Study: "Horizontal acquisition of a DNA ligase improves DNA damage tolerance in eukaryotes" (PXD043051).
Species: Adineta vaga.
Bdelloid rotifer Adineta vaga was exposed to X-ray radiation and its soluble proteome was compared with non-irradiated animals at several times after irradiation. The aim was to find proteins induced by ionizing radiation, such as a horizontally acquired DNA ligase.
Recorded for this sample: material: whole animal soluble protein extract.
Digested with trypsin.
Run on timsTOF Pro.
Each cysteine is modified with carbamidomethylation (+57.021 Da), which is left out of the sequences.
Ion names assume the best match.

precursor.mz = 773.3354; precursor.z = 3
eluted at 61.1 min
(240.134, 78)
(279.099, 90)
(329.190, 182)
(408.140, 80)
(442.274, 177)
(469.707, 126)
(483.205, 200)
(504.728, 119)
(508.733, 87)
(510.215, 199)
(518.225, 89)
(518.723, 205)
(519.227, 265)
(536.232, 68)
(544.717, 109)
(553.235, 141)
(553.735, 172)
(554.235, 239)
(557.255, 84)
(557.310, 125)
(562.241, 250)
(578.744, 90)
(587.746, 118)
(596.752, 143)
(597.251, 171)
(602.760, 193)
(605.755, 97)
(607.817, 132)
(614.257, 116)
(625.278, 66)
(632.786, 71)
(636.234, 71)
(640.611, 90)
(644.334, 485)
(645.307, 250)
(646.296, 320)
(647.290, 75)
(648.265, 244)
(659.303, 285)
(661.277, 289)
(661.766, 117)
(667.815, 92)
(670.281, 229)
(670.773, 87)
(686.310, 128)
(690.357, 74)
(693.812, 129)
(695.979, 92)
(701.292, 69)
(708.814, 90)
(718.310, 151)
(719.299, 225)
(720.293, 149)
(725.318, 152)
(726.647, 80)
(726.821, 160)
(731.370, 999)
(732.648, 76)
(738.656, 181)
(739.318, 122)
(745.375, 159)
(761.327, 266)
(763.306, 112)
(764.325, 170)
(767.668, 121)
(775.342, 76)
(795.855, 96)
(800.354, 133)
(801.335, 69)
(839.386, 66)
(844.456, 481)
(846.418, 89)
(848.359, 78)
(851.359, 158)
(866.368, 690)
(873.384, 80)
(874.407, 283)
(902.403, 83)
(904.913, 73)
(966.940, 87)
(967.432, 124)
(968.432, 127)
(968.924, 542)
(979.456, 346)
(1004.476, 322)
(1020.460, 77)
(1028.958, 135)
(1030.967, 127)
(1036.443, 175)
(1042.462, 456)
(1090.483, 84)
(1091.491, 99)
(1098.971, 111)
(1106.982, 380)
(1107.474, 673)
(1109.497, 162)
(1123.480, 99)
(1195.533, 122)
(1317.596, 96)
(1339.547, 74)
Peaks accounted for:
- 279.099: b_2+
- 408.140: b_3+
- 483.205: b_8++
- 510.215: b_9-NH3++
- 518.225: b_4-H2O+
- 518.723: b_9++
- 519.227: b_9++ M+1
- 536.232: b_4+
- 553.735: y_9-H2O++
- 554.235: b_10++
- 597.251: y_10-H2O++
- 632.786: y_11-H2O++
- 648.265: y_5+
- 701.292: y_6-H2O+
- 719.299: y_6+
- 725.318: y_13-H2O++
- 764.325: b_6+
- 767.668: parent-NH3+++
- 800.354: b_14++
- 851.359: b_7+
- 968.924: b_17++
- 1020.460: y_18++
- 1036.443: b_9+
- 1042.462: b_18++
- 1106.982: b_19++
- 1107.474: b_10+
First choice: YDEKPMSNAASELYAHEFES
Assignment confidence: firm
Competing matches: n/a
Molecular formula: C101H144N24O37S
Precursor mass error: -0.1 ppm
Bonds covered: 13 of 19
Neutral mass: 2316.984 Da
Termini: one end was not made by the enzyme